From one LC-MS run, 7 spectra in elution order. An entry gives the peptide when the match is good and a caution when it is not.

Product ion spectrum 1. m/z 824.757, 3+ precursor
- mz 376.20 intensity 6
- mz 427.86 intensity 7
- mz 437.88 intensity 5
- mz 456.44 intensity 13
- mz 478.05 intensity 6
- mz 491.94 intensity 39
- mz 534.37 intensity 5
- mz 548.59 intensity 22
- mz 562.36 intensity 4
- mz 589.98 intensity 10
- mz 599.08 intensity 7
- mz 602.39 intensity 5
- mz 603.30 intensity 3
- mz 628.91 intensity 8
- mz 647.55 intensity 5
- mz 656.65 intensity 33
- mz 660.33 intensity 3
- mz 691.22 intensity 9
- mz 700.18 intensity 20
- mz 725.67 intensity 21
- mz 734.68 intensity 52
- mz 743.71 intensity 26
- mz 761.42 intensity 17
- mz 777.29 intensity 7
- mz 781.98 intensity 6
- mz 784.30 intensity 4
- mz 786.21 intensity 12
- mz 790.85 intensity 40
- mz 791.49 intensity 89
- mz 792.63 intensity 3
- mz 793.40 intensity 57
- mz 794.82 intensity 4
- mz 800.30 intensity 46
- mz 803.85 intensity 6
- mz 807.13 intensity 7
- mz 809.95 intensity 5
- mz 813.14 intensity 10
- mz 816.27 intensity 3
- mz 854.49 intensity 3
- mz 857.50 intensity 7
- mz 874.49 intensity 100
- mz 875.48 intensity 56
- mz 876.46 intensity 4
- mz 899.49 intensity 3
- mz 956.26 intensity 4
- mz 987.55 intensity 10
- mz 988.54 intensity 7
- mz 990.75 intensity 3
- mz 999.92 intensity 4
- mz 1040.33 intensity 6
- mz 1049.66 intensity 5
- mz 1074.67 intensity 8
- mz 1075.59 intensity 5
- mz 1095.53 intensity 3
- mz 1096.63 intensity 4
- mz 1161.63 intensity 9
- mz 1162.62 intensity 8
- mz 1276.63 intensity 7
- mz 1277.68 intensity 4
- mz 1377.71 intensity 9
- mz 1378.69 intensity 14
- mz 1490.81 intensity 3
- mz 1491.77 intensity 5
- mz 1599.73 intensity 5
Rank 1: [TMT6plex]-TTGIHN[Deamidated]GAITDSSLPTNSVSNR (strong, 90%)
PTMs: a TMT 6/10/11-plex tag on the N-terminus and deamidation on N6
Calculated monoisotopic mass: 2471.2455 Da
Explained intensity: 64%
Neutral mass: 2471.249 Da
Residues the ladder does not order: T1-I4, H5-N6, T16-N17, S18-V19, S20-R22
Peak assignments: y(3) = 376.20; b(6)²⁺ = 427.86; y(8)²⁺ = 437.88; b(7)²⁺ = 456.44; b(8)²⁺ = 491.94; b(9)²⁺ = 548.59; y(5) = 562.36; b(10)-H2O²⁺ = 589.98; b(10)²⁺ = 599.08; b(4) = 602.39; b(11)²⁺ = 656.65; b(12)²⁺ = 700.18; b(13)-H2O²⁺ = 734.68; b(13)²⁺ = 743.71; y(7) = 777.29; b(14)-H2O²⁺ = 790.85; b(14)²⁺ = 800.30; y(16)²⁺ = 809.95; b(6) = 854.49; y(8)-NH3 = 857.50; y(8) = 874.49; y(8) 13C = 875.48; b(17)²⁺ = 956.26; y(9) = 987.55; y(9) 13C = 988.54; y(10) = 1074.67; y(10) 13C = 1075.59; b(9) = 1095.53; y(11) = 1161.63; y(11) 13C = 1162.62; y(12) = 1276.63; y(12) 13C = 1277.68; y(13) = 1377.71; y(14) = 1490.81

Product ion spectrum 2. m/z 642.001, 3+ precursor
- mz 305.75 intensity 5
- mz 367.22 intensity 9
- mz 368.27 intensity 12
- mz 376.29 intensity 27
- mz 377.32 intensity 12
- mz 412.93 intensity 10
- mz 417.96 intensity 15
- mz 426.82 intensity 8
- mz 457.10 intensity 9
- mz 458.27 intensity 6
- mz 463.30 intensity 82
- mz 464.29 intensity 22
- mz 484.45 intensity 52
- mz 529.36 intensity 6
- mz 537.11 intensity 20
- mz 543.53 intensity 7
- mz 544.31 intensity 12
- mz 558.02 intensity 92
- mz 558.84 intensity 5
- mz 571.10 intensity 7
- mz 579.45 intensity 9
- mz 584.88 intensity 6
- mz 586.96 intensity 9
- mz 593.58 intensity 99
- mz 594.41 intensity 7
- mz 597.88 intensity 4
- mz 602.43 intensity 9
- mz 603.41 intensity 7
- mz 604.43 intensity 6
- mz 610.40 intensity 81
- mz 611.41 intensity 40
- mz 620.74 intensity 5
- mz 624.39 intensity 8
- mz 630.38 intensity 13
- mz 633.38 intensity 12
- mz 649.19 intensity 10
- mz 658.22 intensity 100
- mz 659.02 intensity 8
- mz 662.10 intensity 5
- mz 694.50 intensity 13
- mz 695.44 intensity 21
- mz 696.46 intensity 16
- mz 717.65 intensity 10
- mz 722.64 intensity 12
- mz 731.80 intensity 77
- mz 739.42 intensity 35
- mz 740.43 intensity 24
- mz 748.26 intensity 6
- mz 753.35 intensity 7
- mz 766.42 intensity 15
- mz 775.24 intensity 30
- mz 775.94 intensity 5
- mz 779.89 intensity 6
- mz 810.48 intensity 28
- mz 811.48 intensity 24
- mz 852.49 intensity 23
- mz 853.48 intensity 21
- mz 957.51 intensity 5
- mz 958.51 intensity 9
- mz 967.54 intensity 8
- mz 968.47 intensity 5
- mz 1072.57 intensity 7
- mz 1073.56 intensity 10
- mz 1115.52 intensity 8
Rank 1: [TMT6plex]-HPDSSVN[Deamidated]FAEFSK[TMT6plex] (very strong, 99%)
PTMs: a TMT 6/10/11-plex tag on the N-terminus, deamidation on N7 and a TMT 6/10/11-plex tag on K13
Calculated monoisotopic mass: 1922.9780 Da
Explained intensity: 67%
Neutral mass: 1922.981 Da
Residues the ladder does not order: P2-D3
Peak assignments: y(3)²⁺ = 305.75; b(1) = 367.22; y(1) = 376.29; b(6)-H2O²⁺ = 417.96; b(6)²⁺ = 426.82; y(2) = 463.30; b(7)²⁺ = 484.45; y(7)²⁺ = 537.11; b(8)²⁺ = 558.02; b(3) = 579.45; b(9)²⁺ = 593.58; y(3) = 610.40; y(3) 13C = 611.41; b(10)²⁺ = 658.22; b(11)²⁺ = 731.80; y(4) = 739.42; b(5) = 753.35; b(12)²⁺ = 775.24; y(5) = 810.48; b(6) = 852.49; y(6) = 957.51; b(7) = 967.54; b(7) 13C = 968.47; y(7) = 1072.57

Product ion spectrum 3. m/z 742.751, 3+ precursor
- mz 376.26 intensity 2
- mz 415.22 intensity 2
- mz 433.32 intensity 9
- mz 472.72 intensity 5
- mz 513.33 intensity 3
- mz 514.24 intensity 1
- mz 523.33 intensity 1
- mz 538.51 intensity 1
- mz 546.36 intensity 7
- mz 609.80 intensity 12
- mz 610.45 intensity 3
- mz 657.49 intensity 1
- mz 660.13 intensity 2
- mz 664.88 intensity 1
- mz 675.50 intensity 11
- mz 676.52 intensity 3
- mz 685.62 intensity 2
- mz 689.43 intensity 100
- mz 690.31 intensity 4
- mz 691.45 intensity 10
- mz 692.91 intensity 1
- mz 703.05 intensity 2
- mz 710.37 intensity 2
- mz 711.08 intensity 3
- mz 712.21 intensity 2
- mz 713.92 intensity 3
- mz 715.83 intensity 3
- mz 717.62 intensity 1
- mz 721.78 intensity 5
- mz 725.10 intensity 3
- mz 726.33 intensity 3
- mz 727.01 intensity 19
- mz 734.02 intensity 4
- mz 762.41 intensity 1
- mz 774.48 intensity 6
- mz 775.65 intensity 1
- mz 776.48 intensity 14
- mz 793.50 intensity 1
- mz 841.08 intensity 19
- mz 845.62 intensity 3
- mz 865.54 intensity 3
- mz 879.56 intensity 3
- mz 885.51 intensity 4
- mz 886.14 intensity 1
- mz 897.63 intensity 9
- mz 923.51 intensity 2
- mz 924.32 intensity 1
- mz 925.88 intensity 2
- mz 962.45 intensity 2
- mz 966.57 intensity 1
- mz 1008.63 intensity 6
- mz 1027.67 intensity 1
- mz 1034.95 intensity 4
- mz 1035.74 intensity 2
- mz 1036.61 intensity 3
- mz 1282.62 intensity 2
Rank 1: [TMT6plex]-K[TMT6plex]LENC[Carbamidomethyl]N[Deamidated]YAVELGK[TMT6plex] (strong, 90%) or [TMT6plex]-K[TMT6plex]IEN[Deamidated]C[Carbamidomethyl]NYAVELGK[TMT6plex] (very weak, 5%)
PTMs: a TMT 6/10/11-plex tag on the N-terminus, a TMT 6/10/11-plex tag on K1, carbamidomethylation on C5, deamidation on N6 and a TMT 6/10/11-plex tag on K13
Calculated monoisotopic mass: 2225.2334 Da
Explained intensity: 41%
Neutral mass: 2225.231 Da
Residues the ladder does not order: K1-N6
Peak assignments (top candidate): y(1) = 376.26; y(2) = 433.32; y(3) = 546.36; b(6)²⁺ = 609.80; y(4) = 675.50; y(4) 13C = 676.52; b(7)²⁺ = 691.45; b(8)²⁺ = 727.01; y(5) = 774.48; y(5) 13C = 775.65; b(9)²⁺ = 776.48; b(10)²⁺ = 841.08; y(6) = 845.62; b(11)²⁺ = 897.63; y(7) = 1008.63

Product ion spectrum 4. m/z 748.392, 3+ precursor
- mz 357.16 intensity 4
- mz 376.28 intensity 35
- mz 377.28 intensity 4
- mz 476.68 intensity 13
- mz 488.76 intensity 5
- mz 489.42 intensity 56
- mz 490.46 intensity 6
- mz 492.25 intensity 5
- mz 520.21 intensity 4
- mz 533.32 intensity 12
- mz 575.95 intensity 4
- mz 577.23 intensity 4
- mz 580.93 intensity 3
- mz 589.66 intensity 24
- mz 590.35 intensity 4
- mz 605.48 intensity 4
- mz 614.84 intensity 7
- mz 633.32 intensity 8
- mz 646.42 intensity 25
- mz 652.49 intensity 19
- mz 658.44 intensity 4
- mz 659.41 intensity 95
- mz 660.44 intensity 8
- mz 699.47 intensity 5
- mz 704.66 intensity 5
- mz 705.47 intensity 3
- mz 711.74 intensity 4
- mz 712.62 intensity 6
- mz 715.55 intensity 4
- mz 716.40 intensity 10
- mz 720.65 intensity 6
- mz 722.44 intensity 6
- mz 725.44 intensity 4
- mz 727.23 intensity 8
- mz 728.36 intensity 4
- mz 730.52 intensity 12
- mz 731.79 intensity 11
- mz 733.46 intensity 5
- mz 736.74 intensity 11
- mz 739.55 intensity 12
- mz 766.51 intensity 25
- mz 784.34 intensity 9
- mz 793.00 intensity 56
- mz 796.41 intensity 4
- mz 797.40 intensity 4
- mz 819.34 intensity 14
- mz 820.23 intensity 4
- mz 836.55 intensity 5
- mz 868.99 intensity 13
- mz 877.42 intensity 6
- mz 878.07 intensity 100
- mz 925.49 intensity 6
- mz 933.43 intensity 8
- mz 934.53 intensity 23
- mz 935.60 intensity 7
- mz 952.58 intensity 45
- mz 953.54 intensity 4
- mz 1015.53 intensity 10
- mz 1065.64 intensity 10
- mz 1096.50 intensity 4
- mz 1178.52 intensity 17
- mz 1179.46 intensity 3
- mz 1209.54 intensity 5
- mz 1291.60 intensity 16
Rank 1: [TMT6plex]-DSNIPGSDYIN[Deamidated]ANYIK[TMT6plex] (strong, 95%)
PTMs: a TMT 6/10/11-plex tag on the N-terminus, deamidation on N11 and a TMT 6/10/11-plex tag on K16
Calculated monoisotopic mass: 2242.1523 Da
Explained intensity: 75%
Neutral mass: 2242.154 Da
Residues the ladder does not order: D1-I4, P5-D8, N11-A12
Peak assignments: y(1) = 376.28; y(1) 13C = 377.28; y(2) = 489.42; y(2) 13C = 490.46; y(7)²⁺ = 533.32; b(9)-H2O²⁺ = 580.93; b(9)²⁺ = 589.66; y(8)²⁺ = 614.84; b(10)²⁺ = 646.42; y(3) = 652.49; b(4) = 659.41; b(4) 13C = 660.44; b(12)-H2O²⁺ = 730.52; b(12)²⁺ = 739.55; y(4) = 766.51; y(12)²⁺ = 793.00; b(14)-H2O²⁺ = 868.99; b(14)²⁺ = 878.07; b(15)-H2O²⁺ = 925.49; b(15)²⁺ or y(6)-H2O = 934.53; y(6) = 952.58; y(6) 13C = 953.54; b(8) = 1015.53; y(7) = 1065.64; b(9) = 1178.52; b(9) 13C = 1179.46; b(10) = 1291.60

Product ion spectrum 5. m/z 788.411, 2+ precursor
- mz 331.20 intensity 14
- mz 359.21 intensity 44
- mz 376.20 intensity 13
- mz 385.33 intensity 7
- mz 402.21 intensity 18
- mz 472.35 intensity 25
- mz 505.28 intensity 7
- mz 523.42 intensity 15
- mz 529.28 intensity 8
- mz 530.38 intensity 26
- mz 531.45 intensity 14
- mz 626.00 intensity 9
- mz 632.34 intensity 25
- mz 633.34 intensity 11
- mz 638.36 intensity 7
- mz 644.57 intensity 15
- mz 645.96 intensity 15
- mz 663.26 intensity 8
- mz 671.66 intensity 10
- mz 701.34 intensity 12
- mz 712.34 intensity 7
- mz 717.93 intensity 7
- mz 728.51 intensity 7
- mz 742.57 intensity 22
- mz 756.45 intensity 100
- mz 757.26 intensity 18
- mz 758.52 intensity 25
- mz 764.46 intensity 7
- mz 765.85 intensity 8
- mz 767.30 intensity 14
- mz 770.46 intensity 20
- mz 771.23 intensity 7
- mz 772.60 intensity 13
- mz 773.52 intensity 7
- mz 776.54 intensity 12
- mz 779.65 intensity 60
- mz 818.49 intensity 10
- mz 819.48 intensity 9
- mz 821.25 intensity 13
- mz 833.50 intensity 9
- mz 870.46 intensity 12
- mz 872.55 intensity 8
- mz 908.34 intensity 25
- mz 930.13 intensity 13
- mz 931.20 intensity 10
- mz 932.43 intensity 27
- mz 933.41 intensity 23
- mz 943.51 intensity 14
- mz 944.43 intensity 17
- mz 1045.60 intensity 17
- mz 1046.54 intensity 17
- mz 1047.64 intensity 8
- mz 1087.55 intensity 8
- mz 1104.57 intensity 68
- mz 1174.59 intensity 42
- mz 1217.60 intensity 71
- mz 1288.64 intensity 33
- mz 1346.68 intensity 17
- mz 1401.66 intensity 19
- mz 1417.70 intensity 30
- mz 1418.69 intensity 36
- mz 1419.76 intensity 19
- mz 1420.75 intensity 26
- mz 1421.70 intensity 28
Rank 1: [TMT6plex]-EIC[Carbamidomethyl]WNLQ[Deamidated]NIR (moderate, 75%) or [TMT6plex]-EIC[Carbamidomethyl]WN[Deamidated]LQNIR (very weak, 20%)
These differ only in where the modification sits.
Neutral mass: 1574.807 Da
Peak assignments (top candidate): a(1) = 331.20; b(1) = 359.21; y(3)-NH3 = 385.33; y(3) = 402.21; b(2) = 472.35; b(3) = 632.34; b(3) 13C = 633.34; y(6) = 758.52; precursor-H2O²⁺ = 779.65; b(4) = 818.49; b(5) = 932.43; y(7) = 944.43; b(6) = 1045.60; y(8)-NH3 = 1087.55; y(8) = 1104.57; b(7) = 1174.59; y(9) = 1217.60; b(8) = 1288.64; b(9) = 1401.66

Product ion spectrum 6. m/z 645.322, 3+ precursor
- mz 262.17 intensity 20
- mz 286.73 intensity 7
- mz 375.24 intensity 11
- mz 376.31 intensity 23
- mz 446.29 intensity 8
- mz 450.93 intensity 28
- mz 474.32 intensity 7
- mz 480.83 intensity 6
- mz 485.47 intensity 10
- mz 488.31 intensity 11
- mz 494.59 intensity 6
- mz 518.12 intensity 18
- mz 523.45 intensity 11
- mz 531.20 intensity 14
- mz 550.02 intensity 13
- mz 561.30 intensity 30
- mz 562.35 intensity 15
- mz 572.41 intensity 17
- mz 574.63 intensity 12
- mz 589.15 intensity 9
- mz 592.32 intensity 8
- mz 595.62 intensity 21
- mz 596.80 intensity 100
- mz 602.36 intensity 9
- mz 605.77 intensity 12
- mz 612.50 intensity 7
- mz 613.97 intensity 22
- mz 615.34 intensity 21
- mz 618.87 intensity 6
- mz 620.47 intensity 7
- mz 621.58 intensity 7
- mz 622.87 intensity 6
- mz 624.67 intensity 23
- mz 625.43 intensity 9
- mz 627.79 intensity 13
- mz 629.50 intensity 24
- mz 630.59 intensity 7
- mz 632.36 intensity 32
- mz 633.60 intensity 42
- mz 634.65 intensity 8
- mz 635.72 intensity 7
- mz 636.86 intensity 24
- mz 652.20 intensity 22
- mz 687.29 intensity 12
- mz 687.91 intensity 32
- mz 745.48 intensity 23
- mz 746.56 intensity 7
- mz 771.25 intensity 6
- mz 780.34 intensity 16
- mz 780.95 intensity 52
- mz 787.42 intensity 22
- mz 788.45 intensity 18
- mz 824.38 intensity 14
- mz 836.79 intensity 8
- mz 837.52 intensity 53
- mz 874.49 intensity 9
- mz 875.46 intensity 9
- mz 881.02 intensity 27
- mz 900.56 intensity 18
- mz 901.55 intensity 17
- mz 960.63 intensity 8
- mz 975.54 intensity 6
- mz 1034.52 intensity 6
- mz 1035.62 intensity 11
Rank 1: [TMT6plex]-EN[Deamidated]GAGQIC[Carbamidomethyl]ELADALSR (strong, 95%)
PTMs: a TMT 6/10/11-plex tag on the N-terminus, deamidation on N2 and carbamidomethylation on C8
Calculated monoisotopic mass: 1932.9414 Da
Explained intensity: 30%
Neutral mass: 1932.944 Da
Residues the ladder does not order: E1-N2, G5-Q6, D12-A13, S15-R16
Peak assignments: y(2) = 262.17; y(3) = 375.24; b(2) = 474.32; y(9)²⁺ = 518.12; b(3) = 531.20; y(5) = 561.30; y(10)²⁺ = 574.63; b(9)²⁺ = 595.62; b(4) = 602.36; y(6)-NH3 = 615.34; y(11)-H2O²⁺ = 629.50; y(6) = 632.36; b(11)²⁺ = 687.29; y(7) = 745.48; y(7) 13C = 746.56; b(13)²⁺ = 780.34; b(6) = 787.42; y(8) = 874.49; b(7) = 900.56; y(9) = 1034.52

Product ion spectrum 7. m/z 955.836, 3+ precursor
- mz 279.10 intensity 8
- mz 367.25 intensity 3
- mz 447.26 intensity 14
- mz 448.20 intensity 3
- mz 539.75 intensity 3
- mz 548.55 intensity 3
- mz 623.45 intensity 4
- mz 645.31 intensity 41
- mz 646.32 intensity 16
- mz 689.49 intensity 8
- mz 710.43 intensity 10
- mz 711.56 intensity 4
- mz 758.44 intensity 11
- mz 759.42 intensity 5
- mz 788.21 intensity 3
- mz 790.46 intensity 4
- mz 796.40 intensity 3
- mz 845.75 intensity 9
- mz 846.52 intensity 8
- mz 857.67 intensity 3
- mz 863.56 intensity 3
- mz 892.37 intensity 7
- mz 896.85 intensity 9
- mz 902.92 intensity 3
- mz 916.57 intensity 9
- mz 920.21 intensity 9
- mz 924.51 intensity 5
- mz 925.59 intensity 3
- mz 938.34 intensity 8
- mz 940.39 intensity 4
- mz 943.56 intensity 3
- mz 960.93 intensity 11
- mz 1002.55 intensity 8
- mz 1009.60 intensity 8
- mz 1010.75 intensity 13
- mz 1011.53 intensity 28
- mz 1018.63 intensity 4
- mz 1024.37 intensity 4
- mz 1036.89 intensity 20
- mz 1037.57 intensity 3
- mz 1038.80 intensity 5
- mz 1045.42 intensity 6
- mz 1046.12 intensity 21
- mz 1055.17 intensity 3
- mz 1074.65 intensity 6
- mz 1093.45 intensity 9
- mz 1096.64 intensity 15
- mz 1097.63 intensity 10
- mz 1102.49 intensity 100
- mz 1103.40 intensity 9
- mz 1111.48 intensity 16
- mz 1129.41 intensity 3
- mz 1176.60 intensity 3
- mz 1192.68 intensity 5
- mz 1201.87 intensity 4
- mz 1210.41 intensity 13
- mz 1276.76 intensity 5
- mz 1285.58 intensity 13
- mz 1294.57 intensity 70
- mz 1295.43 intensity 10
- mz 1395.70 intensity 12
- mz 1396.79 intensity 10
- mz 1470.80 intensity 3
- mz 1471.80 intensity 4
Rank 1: [TMT6plex]-GPPAASPAMSPTTPVVTGATSLPTPAPY (strong, 90%)
PTMs: a TMT 6/10/11-plex tag on the N-terminus
Calculated monoisotopic mass: 2864.4833 Da
Explained intensity: 64%
Neutral mass: 2864.486 Da
Residues the ladder does not order: G1-A5, P7-M9, P11-T13, P14-V15, V16-T17, G18-A19, P23-T24, P25-A26, P27-Y28
Peak assignments: y(2) = 279.10; y(4) = 447.26; y(4) 13C = 448.20; b(5) = 623.45; y(6) = 645.31; y(6) 13C = 646.32; b(6) = 710.43; b(6) 13C = 711.56; y(7) = 758.44; y(7) 13C = 759.42; b(15)²⁺ = 796.40; b(17)²⁺ = 896.85; b(19)²⁺ = 960.93; b(9) = 1009.60; b(20)²⁺ = 1011.53; y(11) = 1074.65; b(10) = 1096.64; b(10) 13C = 1097.63; b(22)-H2O²⁺ = 1102.49; b(22)²⁺ = 1111.48; b(24)²⁺ = 1210.41; b(12)-H2O = 1276.76; b(26)²⁺ or b(12) = 1294.57; b(13) = 1395.70; b(13) 13C = 1396.79; y(15) = 1470.80

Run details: Taxonomy: Homo sapiens. Experimental condition: run type: fraction series; strain: Jurkat; material: cells; health: T-cell acute lymphoblastic leukemia cell line; time: 4 hours; tmt channels: vehicle (DMSO) x3, ALV1 1 µM, ALV2 1 µM; fraction: 9. The digest was prepared with trypsin. The peptide ions were fragmented by CID; the mass spectrometer was Orbitrap Fusion Lumos. Fragment m/z values are accurate only to about 0.5.